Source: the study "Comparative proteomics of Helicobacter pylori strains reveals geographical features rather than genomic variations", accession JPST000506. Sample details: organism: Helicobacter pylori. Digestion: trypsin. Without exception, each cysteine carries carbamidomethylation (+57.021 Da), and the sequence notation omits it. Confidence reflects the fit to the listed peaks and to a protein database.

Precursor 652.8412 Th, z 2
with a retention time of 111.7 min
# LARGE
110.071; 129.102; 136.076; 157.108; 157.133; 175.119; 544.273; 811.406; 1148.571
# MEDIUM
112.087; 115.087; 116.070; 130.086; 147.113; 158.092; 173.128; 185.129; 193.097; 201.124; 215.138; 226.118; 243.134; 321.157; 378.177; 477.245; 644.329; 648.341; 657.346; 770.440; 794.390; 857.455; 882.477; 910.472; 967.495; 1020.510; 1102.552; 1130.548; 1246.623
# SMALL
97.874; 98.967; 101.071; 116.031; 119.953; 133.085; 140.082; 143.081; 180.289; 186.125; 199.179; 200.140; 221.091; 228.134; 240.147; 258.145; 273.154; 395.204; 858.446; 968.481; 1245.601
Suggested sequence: RQYSLYVGYR
Confidence: 99%
Alternatives: nothing close
Chemical formula: C60H89N17O16
Calculated monoisotopic mass: 1303.6673 Da
Explained intensity: 56%
Bonds covered: 8 of 9
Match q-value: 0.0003
Peak identities: 175.119 y1, 395.204 y3, 657.346 y5, 857.455 y7, 1020.510 y8, 1148.571 y9, 648.341 b5, 811.406 b6, 910.472 b7, 967.495 b8, 1130.548 b9, 157.108 y1-H2O, 158.092 y1-NH3, 321.157 y2-NH3, 378.177 y3-NH3, 477.245 y4-NH3, 794.390 b6-NH3, 882.477 a7, 644.329 precursor-NH3^2, 173.128 internal-SL-CO, 193.097 internal-GY-CO, 201.124 internal-SL, 221.091 internal-GY, 101.071 imm(Q), 112.087 imm(R-NH3), 136.076 imm(Y)